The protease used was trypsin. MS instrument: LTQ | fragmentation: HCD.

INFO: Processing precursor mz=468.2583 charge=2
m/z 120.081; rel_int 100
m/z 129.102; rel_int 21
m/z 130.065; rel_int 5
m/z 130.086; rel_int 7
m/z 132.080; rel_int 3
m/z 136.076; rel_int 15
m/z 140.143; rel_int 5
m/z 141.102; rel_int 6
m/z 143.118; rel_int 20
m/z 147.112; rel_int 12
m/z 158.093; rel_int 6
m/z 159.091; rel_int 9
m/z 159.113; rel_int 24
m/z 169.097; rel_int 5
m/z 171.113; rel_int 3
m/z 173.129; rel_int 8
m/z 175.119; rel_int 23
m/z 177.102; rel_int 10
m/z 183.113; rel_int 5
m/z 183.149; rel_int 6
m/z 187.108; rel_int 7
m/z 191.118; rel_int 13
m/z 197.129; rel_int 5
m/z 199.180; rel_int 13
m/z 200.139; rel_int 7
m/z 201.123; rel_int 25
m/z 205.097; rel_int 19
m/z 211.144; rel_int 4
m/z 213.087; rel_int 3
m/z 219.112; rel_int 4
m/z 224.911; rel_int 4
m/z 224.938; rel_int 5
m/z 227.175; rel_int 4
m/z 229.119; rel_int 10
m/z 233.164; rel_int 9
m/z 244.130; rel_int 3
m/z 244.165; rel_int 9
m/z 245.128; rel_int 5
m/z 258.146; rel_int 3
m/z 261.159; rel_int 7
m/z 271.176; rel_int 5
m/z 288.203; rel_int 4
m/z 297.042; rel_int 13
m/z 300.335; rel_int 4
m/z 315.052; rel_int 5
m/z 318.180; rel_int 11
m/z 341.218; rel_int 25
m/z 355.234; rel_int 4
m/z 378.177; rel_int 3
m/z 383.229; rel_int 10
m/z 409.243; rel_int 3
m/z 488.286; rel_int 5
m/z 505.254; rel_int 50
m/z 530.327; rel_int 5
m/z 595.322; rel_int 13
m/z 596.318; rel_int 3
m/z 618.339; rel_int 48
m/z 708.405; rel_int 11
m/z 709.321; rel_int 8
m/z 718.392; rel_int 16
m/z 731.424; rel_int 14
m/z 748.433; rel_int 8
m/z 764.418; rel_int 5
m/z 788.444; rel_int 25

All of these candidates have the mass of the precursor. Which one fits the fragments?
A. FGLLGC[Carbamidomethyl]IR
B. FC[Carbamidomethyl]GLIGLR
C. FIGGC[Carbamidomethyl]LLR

A, namely FGLLGC[Carbamidomethyl]IR. Matches (b and y ions) = 9 for A, 3 for B and 6 for C.

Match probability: 0.99
Fragment annotation:
imm F 120.08
y4 505.25
y5 618.34
y7 788.44
internal GLLG 341.22
y1 175.12
internal GL-CO 143.12
b2 205.10
y6 731.42
internal LL-CO 199.18
b3 318.18
a2 177.10
y1-NH3 158.09
b5 488.29
y2-NH3 271.18
y2 288.20
internal LL 227.18
internal GL 171.11